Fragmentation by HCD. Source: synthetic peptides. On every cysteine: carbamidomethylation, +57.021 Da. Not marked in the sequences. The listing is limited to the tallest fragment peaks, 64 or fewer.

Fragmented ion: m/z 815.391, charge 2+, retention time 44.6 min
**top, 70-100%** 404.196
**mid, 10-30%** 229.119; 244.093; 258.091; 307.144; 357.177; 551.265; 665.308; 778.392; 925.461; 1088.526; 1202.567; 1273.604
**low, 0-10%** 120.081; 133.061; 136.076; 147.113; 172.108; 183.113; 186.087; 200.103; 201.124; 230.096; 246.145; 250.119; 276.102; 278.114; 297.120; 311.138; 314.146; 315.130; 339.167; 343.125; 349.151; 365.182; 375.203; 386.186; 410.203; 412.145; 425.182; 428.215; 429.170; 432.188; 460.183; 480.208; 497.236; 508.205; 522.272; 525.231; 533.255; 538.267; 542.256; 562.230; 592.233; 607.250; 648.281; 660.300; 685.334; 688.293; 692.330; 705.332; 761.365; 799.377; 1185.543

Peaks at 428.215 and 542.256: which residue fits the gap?
The step is 114.041; asparagine (N) has residue mass 114.043 and matches it.

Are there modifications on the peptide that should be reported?
Negative.

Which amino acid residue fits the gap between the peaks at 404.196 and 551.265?
The residue matching the gap of 147.069 is phenylalanine (F), residue mass 147.068.

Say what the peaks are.
F immonium (120.081), Y immonium (136.076), y1 (147.113), int. QA-28 (172.108), int. AN (186.087), int. QA (200.103), a2 (201.124), b2 (229.119), int. PC-28 (230.096), int. DQ (244.093), int. NY-28 (250.119), int. PC (258.091), int. NY (278.114), y2 (307.144), int. YF (311.138), int. QAN (314.146), int. DQA (315.130), b3-18 (339.167), int. ANY (349.151), b3 (357.177), int. FLN (375.203), y3-18 (386.186), y3 (404.196), b4-18 (410.203), int. NYF (425.182), b4 (428.215), int. DQAN (429.170), int. FLNF (522.272), b5-17 (525.231), y4-18 (533.255), int. NYFL (538.267), b5 (542.256), y4 (551.265), y5-17 (648.281), y5 (665.308), b6-17 (688.293), y6-17 (761.365), y6 (778.392), y7 (925.461), y8 (1088.526), y9-17 (1185.543), y9 (1202.567), y10 (1273.604)

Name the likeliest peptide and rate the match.
IDQANYFLNFPCK
Confidence in the match: firm
Close rivals: none

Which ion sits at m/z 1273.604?
The ion at m/z 1273.604 is y10, corresponding to the last 10 residues (ANYFLNFPCK), charge 1+.